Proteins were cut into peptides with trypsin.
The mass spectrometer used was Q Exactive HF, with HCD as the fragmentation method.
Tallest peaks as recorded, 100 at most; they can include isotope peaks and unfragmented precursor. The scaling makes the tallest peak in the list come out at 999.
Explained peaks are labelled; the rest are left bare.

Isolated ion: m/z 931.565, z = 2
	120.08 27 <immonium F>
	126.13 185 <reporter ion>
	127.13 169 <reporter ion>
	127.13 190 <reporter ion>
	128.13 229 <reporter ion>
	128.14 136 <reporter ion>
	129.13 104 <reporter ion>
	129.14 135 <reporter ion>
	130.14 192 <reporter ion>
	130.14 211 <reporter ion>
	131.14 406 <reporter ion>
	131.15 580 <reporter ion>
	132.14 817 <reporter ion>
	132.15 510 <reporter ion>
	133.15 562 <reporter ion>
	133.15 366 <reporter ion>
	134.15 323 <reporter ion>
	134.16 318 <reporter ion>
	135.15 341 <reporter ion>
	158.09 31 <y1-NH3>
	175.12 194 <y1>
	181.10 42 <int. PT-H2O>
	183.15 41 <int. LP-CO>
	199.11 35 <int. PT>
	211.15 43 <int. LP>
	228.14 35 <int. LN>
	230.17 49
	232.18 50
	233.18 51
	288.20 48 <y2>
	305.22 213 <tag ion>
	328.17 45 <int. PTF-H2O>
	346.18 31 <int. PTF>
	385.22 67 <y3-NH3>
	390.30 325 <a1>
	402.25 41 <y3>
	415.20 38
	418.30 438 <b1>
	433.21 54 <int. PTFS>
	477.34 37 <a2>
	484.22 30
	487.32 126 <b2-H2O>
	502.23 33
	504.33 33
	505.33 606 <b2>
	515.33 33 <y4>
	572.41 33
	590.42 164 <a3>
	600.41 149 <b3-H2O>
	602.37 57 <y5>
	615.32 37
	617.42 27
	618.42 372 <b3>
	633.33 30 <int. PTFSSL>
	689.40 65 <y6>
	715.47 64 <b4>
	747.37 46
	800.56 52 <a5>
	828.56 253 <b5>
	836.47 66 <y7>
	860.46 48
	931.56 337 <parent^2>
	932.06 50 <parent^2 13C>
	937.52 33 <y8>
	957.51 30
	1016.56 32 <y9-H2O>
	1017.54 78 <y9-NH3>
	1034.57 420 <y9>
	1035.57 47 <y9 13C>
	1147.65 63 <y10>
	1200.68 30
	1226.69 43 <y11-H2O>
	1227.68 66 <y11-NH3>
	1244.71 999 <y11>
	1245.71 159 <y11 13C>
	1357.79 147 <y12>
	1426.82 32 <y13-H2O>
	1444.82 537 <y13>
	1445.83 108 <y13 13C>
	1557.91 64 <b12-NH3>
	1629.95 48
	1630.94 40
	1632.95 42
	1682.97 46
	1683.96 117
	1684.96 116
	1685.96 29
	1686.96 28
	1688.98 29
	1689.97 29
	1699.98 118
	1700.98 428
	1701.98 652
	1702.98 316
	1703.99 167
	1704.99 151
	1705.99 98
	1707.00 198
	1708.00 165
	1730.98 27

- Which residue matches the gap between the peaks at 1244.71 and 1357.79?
  The gap comes to 113.08. The residue that fits is leucine or isoleucine (L/I), residue mass 113.08.

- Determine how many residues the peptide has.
  14 residues.

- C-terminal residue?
  Arginine (R)

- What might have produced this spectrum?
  {"[TMTpro]-ISLPLPTFSSLNLR": "99%"}

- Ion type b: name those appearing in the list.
  b1, b2, b3, b4 and b5.

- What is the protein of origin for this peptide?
  Vimentin (Vim, P20152), residues 411 to 424.